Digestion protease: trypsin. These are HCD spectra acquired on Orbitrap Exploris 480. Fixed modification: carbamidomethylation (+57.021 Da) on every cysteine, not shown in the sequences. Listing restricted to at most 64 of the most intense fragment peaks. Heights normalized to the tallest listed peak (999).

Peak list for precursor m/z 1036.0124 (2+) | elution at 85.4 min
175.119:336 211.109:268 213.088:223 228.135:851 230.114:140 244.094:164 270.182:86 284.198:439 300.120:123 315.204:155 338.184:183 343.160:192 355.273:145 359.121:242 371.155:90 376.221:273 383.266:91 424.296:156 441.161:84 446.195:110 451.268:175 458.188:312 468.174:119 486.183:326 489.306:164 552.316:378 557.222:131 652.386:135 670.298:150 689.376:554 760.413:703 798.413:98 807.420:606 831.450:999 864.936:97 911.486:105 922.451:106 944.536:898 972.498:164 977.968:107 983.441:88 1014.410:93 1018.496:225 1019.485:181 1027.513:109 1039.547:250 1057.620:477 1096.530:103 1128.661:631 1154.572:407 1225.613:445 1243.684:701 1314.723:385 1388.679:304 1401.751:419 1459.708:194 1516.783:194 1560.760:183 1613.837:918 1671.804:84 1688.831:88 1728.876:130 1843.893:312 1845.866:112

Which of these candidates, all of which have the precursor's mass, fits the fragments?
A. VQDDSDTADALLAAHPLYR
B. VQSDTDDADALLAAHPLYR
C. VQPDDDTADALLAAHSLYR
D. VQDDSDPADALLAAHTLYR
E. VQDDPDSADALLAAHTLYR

Answer: E
b and y ions matched to peaks: 12 for A, 6 for B, 8 for C, 22 for D and 24 for E.

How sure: confident, 99%
Explained peaks: y1 (175.119) | y2 (338.184) | y3 (451.268) | y4 (552.316) | y5 (689.376) | y6 (760.413) | y7 (831.450) | y8 (944.536) | y9 (1057.620) | y10 (1128.661) | y11 (1243.684) | y12 (1314.723) | y13 (1401.751) | y14 (1516.783) | y15 (1613.837) | y15++ (807.420) | y16 (1728.876) | y16++ (864.936) | y17 (1843.893) | y17++ (922.451) | b2 (228.135) | b3 (343.160) | b4 (458.188) | b10 (1014.410) | y15-H2O++ (798.413) | y18-NH3++ (977.968) | b2-NH3 (211.109) | b4-NH3 (441.161) | DP internal (213.088) | QD internal (244.094) | PDS internal (300.120) | QDD internal (359.121) | PDSA internal (371.155) | PDSAD internal (486.183) | PDSADA internal (557.222)